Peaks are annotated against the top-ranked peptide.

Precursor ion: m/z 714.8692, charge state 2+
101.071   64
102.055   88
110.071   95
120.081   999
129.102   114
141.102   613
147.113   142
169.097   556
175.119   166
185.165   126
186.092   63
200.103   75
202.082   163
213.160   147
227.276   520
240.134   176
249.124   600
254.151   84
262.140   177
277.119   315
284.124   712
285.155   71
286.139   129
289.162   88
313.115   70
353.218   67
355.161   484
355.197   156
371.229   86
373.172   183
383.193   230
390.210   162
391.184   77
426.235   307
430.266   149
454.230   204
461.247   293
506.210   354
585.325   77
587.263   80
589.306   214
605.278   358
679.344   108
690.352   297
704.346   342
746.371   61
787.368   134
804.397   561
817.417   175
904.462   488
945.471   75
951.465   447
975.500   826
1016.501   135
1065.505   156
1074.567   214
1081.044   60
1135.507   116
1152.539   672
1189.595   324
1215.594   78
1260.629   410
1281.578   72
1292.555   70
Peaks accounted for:
147.113 y1 +K
262.140 y2 +D
391.184 y3 +E
506.210 y4 +D
605.278 y5 +V
704.346 y6 +V
904.462 y8 +SI
975.500 y9 +A
1074.567 y10 +V
1189.595 y11 +D
1260.629 y12 +A
679.344 y13++ +P
169.097 b2 +AP
240.134 b3 +A
355.161 b4 +D
454.230 b5 +V
129.102 y1-H2O
373.172 y3-H2O
587.263 y5-H2O
141.102 a2
426.235 a5
185.165 internal-IV-CO
213.160 internal-IV
284.124 internal-PAD
286.139 internal-ADV
371.229 internal-VASI
383.193 internal-PADV
102.055 Imm-E
Assignment: APADVASIVVDEDK (99%)
Chemical formula: C61H101N15O24
Monoisotopic mass: 1427.7144 Da
Explained intensity: 51%
Measured neutral mass: 1427.724 Da
Residues whose order the peaks leave open: S7-I8

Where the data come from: The protease here was trypsin. The fragments were produced by HCD.